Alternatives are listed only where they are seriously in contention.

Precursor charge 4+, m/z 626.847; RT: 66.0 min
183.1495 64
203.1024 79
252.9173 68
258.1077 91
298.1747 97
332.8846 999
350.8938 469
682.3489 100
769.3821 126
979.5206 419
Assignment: TTIVVVAEGAIAADLTPISPSDVHK
Probability correct: 60%
Runners-up: something else 40%
Measured neutral mass: 2503.359 Da
Fragment matches: 682.3489 y_6 | 769.3821 y_7 | 979.5206 y_9 | 203.1024 b_2 | 298.1747 b_3-H2O | 258.1077 AEG internal

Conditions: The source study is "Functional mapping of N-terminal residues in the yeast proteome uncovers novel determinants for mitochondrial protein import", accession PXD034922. Sample from Saccharomyces cerevisiae. The study tests whether N-terminal acetyltransferases NatA, NatB and NatC bind translating ribosomes that make specific sets of proteins, especially mitochondrial precursors for NatC. Protein A-tagged catalytic subunits (Ard1p, Nat3p, Mak3p) were immunoprecipitated by selective translating ribosome affinity purification, with an untagged strain as control. Co-purified proteins were identified by label-free LC-MS/MS in two independent experiments. Experimental condition: strain: BY4741; material: cells; genotype: ARD1-protein A tagged; treatment: bait Ard1p (NatA); extract: IgG affinity purification of translating ribosomes (sel-TRAP). The peptides result from digestion with trypsin. Note that the data were acquired on Q Exactive with HCD fragmentation.